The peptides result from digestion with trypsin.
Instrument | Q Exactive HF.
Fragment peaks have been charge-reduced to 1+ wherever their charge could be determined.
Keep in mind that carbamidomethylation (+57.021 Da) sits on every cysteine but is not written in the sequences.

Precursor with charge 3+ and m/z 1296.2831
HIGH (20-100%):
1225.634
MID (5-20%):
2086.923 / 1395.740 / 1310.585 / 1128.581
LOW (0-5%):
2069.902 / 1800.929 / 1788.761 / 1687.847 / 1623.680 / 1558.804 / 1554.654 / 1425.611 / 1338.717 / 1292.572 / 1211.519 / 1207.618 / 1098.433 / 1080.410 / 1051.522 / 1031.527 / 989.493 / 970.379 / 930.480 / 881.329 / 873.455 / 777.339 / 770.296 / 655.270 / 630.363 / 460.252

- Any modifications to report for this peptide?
  Yes. Modification(s): cyclisation to pyroglutamate on the N-terminus.

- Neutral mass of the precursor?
  3885.827 Da, calculated as (m/z − 1.00728) × 3.

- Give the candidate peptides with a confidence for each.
  [Gln->pyro-Glu]-QKDQGDDEAQLVDESFLNALEYGLPPTGGWGLGIDR - 99%

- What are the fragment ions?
  - y_4, 460.252
- y_6, 630.363
- y_8, 873.455
- y_9, 930.480
- y_10, 1031.527
- y_11, 1128.581
- y_12, 1225.634
- y_13, 1338.717
- y_14, 1395.740
- y_15, 1558.804
- y_16, 1687.847
- y_17, 1800.929
- b_6, 655.270
- b_7, 770.296
- b_9, 970.379
- b_10, 1098.433
- b_11, 1211.519
- b_12, 1310.585
- b_13, 1425.611
- b_14, 1554.654
- b_16, 1788.761
- b_19, 2086.923
- y_12-18, 1207.618
- b_8-18, 881.329
- b_12-18, 1292.572
- b_15-18, 1623.680
- b_19-17, 2069.902

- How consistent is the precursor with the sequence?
  m/z (calc) = 1296.2851; error = -1.5 ppm.

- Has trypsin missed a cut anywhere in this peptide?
  The chain stayed uncut after K2, which makes 1.

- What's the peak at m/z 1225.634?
  The peak at m/z 1225.634 belongs to y_12, i.e. the last 12 residues (PPTGGWGLGIDR), charge 1+.